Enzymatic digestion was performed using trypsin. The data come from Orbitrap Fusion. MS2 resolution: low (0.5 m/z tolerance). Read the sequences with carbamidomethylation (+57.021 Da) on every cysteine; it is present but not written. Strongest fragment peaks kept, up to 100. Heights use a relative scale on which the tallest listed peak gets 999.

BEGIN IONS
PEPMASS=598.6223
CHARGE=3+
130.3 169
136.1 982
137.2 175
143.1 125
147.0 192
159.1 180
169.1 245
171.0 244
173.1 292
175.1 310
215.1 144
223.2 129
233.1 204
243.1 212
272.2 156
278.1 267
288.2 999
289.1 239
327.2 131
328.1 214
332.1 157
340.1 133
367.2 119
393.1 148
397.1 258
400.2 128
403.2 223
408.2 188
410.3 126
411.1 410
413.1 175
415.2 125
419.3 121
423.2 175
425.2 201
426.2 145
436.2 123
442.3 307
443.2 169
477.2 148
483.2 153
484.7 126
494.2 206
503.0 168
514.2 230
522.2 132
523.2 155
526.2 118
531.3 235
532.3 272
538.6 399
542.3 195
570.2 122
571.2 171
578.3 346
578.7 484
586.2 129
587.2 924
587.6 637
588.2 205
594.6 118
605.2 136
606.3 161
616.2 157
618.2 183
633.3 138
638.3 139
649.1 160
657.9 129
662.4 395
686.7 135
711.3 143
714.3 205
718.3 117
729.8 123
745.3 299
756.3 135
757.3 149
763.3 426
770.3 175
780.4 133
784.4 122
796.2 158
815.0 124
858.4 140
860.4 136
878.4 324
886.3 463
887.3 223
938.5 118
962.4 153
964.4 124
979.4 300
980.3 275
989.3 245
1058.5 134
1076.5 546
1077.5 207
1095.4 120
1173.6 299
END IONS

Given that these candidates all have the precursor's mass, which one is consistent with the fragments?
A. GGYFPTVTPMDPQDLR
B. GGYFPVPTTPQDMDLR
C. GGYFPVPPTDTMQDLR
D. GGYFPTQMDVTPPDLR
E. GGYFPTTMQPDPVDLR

Best fit: C
Compare the matched b and y ions: 8 for A, 12 for B, 18 for C, 7 for D and 8 for E.

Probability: 0.99
Marked peaks: y1 (175.1), y2 (288.2), y3 (403.2), y4 (531.3), y5 (662.4), y6 (763.3), y7 (878.4), y8 (979.4), y9 (1076.5), y9++ (538.6), y10 (1173.6), y10++ (587.2), b3 (278.1), b4 (425.2), b5 (522.2), b7 (718.3), b8++ (408.2), immonium Y (136.1), y9 iso1 (1077.5)